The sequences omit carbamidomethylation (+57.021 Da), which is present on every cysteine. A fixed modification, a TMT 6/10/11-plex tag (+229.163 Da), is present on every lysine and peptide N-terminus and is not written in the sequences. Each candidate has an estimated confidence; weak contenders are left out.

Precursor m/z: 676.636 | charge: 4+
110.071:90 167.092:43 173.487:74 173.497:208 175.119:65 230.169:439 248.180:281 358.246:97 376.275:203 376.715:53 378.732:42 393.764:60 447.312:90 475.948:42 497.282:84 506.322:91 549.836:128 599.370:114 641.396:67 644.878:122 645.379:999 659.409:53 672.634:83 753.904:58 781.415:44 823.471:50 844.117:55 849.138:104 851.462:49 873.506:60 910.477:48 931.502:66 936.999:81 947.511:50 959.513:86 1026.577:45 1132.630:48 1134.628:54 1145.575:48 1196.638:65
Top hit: KQAGPASVPLRTEEEFEK (very strong)
Monoisotopic mass: 2702.5212 Da | Cleavages seen: 8 of 17 | Precursor neutral mass: 2702.515 Da | Order not fixed by the main ion series: K1-Q2, G4-A6, P9-E13, F16-E17
Assigned peaks: 376.275: y1, 910.477: y5, 753.904: y10²⁺, 959.513: y15²⁺, 358.246: b2²⁺, 393.764: b3²⁺, 506.322: b6²⁺, 549.836: b7²⁺, 599.370: b8²⁺, 1026.577: b15²⁺, 230.169: tag ion

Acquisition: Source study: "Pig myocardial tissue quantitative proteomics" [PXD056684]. The origin of the sample is Sus scrofa domesticus. Sample conditions: strain: Large White; material: myocardial tissue. The enzyme used for digestion was trypsin. For these measurements the instrument was Orbitrap Fusion and fragmentation was done by HCD.